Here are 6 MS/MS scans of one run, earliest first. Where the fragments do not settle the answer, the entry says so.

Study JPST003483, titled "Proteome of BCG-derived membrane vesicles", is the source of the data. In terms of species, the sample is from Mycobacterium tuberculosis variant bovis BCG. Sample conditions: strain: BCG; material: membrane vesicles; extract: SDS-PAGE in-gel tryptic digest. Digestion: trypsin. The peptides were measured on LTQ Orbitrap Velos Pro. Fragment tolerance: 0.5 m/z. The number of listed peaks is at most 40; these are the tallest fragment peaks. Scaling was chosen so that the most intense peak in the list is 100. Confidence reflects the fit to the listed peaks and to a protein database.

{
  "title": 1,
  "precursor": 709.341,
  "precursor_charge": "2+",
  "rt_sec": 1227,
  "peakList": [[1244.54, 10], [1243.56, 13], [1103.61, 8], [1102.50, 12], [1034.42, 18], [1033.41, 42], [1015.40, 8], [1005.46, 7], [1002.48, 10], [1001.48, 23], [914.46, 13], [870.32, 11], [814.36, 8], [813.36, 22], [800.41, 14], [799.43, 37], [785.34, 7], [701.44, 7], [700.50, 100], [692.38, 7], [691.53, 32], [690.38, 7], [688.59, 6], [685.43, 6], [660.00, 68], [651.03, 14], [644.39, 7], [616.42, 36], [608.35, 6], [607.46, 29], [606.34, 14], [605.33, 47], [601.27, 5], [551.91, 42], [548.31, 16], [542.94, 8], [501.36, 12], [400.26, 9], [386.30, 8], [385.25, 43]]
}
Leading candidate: VSETSDH[+57.0215]GYPIR
Probability: 75%
Neutral mass: 1416.667 Da
Matched peaks:
700.50  p-18^2
660.00  y11^2
605.33  y5
385.25  y3
551.91  y9^2
1033.41  b9
799.43  y6
616.42  y10^2
607.46  y10-18^2
1001.48  y8
813.36  b7
1034.42  b9 iso1
548.31  y4
606.34  y5 iso1
651.03  y11-18^2
800.41  y6 iso1
1243.56  b11
914.46  y7
1102.50  y9
501.36  y8^2
870.32  b8
1002.48  y8 iso1
1244.54  b11 iso1
400.26  y6^2
1103.61  y9 iso1
814.36  b7 iso1
386.30  y3 iso1
542.94  y9-18^2
1015.40  b9-18
1005.46  a9
785.34  a7
601.27  b6-18

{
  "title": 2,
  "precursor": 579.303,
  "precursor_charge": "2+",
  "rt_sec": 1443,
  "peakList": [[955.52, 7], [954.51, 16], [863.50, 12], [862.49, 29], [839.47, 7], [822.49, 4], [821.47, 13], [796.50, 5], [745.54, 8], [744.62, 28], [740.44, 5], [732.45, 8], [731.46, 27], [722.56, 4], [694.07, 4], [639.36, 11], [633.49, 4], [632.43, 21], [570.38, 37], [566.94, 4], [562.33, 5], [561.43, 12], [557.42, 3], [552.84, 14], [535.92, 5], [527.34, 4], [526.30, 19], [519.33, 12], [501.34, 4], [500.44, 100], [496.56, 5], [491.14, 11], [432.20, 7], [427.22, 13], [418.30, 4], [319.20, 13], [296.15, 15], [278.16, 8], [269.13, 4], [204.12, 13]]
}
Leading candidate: SAHMVLTVN[+0.9840]GK
Probability: 99%
Calculated mass: 1156.5910 Da; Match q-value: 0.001; From protein: Lipoarabinomannan carrier protein LprG (lprG, P9WK45); Neutral mass: 1156.591 Da; Order not shown by the fragments: G10-K11
Matched peaks:
500.44  y9^2
570.38  p-18^2
862.49  y8
731.46  y7
632.43  y6
526.30  b5
954.51  b9
296.15  b3
821.47  b8-18
204.12  y2
427.22  b4
319.20  y3
519.33  y5
863.50  y8 iso1
639.36  b6
732.45  y7 iso1
278.16  b3-18
839.47  b8
955.52  b9 iso1
535.92  y10^2
740.44  b7
418.30  y4
633.49  y6 iso1
527.34  b5 iso1

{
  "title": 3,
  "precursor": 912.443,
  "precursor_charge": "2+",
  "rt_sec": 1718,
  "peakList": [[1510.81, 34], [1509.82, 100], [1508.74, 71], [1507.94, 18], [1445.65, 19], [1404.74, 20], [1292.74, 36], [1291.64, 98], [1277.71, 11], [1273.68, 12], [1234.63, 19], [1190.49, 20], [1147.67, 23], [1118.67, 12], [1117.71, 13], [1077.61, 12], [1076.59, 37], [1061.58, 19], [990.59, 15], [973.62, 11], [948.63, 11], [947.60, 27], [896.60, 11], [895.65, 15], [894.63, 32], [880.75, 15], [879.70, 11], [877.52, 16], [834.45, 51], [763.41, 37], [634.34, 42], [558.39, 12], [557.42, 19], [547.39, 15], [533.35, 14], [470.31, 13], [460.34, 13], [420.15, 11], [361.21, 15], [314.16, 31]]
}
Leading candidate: YANAIGSAELAESSVQ[+0.9840]GR
Probability: 95%
Calculated mass: 1822.8697 Da; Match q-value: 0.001; From protein: PspA protein (pspA, P9WHP5); Neutral mass: 1822.871 Da; Order not shown by the fragments: Y1-A4, Q16-R18
Matched peaks:
1291.64  y13
834.45  y8
634.34  y6
1076.59  y10
763.41  y7
1292.74  y13 iso1
947.60  y9
1147.67  y11
1190.49  b12
1404.74  y14
1234.63  y12
1061.58  b11
1445.65  b15-18
877.52  b9
361.21  y3
547.39  y5
990.59  b10
533.35  b5
460.34  y4
1273.68  y13-18
1077.61  y10 iso1
1277.71  b13
948.63  y9 iso1
420.15  b4

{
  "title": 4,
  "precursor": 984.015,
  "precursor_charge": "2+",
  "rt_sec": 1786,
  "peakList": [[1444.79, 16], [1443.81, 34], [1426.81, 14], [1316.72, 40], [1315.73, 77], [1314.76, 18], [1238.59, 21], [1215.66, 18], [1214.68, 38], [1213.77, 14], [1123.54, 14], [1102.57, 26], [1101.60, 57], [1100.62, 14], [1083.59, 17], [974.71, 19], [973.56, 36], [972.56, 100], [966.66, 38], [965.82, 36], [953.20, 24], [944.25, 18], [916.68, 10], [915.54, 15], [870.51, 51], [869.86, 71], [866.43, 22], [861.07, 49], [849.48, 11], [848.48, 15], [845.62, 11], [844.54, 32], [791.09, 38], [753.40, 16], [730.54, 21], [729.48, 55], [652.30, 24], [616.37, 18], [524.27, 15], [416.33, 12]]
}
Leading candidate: IDGTHQTLQ[+0.9840]GADLTVIGAR
Probability: 95%
Calculated mass: 1966.0120 Da; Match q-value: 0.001; From protein: Cell surface glycolipoprotein MPT83 (mpt83, P9WNF3); Neutral mass: 1966.015 Da; Order not shown by the fragments: I1-D2, G3-T4, T14-V15, I16-R19
Matched peaks:
972.56  y10
1315.73  y13
869.86  y17^2
1101.60  y11
729.48  y7
1316.72  y13 iso1
1214.68  y12
791.09  y15^2
973.56  y10 iso1
1443.81  y14
844.54  y8
1102.57  y11 iso1
652.30  b6
866.43  b8
730.54  y7 iso1
1238.59  b12
1215.66  y12 iso1
616.37  y6
1083.59  y11-18
1444.79  y14 iso1
753.40  b7
848.48  b8-18
915.54  y9
524.27  b5
1426.81  y14-17
1123.54  b11
416.33  y4
845.62  y8 iso1
916.68  y9 iso1

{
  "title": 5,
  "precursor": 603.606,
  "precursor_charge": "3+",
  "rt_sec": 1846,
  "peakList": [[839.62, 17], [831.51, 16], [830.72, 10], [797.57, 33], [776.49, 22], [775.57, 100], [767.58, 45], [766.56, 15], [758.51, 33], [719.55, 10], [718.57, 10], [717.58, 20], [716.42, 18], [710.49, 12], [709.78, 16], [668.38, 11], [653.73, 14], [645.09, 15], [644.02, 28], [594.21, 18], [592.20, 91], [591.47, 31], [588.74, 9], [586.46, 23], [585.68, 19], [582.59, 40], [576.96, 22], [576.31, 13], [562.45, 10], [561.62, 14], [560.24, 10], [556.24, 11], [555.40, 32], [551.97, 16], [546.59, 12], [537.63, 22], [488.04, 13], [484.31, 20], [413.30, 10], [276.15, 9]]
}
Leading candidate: MQDNW[+31.9898]GFTELAAHTR
Probability: 80%
Neutral mass: 1807.796 Da
Matched peaks:
775.57  y13^2
767.58  b13^2
758.51  b13-18^2
797.57  y7
555.40  y5
484.31  y4
839.62  y14^2
551.97  y10^2
668.38  y6
556.24  y5 iso1
560.24  y14^3
413.30  y3
276.15  y2

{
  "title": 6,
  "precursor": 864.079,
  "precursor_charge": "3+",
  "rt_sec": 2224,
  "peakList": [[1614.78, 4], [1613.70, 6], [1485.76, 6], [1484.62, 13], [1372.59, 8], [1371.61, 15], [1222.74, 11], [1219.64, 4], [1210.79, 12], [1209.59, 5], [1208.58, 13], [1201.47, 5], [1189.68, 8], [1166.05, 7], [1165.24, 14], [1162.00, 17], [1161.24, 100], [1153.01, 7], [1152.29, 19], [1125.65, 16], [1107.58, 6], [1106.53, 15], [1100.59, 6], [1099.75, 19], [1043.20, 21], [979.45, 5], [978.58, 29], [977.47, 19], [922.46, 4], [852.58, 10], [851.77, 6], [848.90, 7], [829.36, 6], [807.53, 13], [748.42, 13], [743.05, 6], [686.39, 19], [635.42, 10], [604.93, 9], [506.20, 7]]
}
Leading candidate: [+57.0215]-IVADEEEHIDYLETQLELMDK
Probability: 60%
Also possible: IVADEEEH[+57.0215]IDYLETQLELMDK, probability 5%
Neutral mass: 2589.215 Da
Matched peaks for the first candidate:
1161.24  y19^2
978.58  b16^2
1043.20  b17^2
1099.75  b18^2
686.39  b11^2 or a6
977.47  y8
1125.65  y18^2
1106.53  y9
1371.61  b11
1165.24  b19^2
807.53  b13^2
748.42  y6
1208.58  b10
1484.62  b12
1210.79  y20^2
1222.74  b20^2
635.42  y5
604.93  b10^2
1372.59  b11 iso1
848.90  b14-18^2
506.20  y4
1613.70  b13
1107.58  y9 iso1
1485.76  b12 iso1
743.05  b12^2
1209.59  b10 iso1
1614.78  b13 iso1
1219.64  y10